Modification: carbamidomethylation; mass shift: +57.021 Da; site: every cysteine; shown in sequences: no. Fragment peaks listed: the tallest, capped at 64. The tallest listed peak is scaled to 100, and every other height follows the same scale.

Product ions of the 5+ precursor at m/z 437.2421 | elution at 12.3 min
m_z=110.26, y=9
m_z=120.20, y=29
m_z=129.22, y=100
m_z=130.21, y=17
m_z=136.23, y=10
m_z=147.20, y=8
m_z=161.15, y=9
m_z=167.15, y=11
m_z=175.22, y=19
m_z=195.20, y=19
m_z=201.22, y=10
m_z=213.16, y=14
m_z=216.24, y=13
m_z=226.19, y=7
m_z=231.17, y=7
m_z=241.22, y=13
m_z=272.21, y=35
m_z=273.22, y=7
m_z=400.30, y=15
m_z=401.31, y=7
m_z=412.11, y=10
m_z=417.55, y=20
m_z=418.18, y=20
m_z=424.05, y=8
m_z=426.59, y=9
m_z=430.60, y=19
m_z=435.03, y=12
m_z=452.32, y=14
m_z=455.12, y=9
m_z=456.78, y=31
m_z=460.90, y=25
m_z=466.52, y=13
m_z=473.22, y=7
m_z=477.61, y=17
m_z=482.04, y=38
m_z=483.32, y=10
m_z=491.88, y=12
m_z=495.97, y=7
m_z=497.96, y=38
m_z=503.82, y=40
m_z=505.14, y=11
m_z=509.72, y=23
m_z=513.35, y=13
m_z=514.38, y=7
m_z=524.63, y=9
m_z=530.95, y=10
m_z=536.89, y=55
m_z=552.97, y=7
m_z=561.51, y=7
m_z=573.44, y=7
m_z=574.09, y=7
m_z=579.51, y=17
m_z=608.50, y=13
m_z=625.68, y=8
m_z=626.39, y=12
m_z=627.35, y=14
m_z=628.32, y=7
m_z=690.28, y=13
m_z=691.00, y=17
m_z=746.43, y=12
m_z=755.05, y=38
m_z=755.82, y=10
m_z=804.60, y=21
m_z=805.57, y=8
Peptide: EETSKVEEERPKLNLKPR 0.99
Calculated monoisotopic mass: 2181.1753 Da | Intensity explained: 33% | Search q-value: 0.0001 | Protein: Eukaryotic initiation factor 4B (eIF4B, Q7PLL3) | Position in protein: 264-281 | Neutral mass: 2181.174 Da | Residues whose order the peaks leave open: E1-K5, R10-P11
Explained peaks:
536.89: y13(3+)
503.82: y12(3+)
482.04: b12(3+)
755.05: y12(2+)
272.21: y2
460.90: y11(3+)
804.60: y13(2+)
175.22: y1
400.30: y3
627.35: y5
513.35: y4
435.03: y7(2+)
626.39: y10(2+)
561.51: y9(2+)
231.17: a2
628.32: y5+i

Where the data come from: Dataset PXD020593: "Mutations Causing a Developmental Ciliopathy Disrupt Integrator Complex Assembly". The study's record names Drosophila melanogaster and Homo sapiens. Nuclear extracts, anti-FLAG agarose immunoprecipitation, S-Trap digestion with trypsin; nanoLC-MS/MS on C18 PepMap column, Orbitrap Fusion, positive mode top-speed DDA with ion-trap CID MS/MS, label free. Recorded for this sample: strain: S2. The digesting enzyme was trypsin. The experiment used Orbitrap Fusion as its mass spectrometer. Fragment m/z values are accurate only to about 0.5.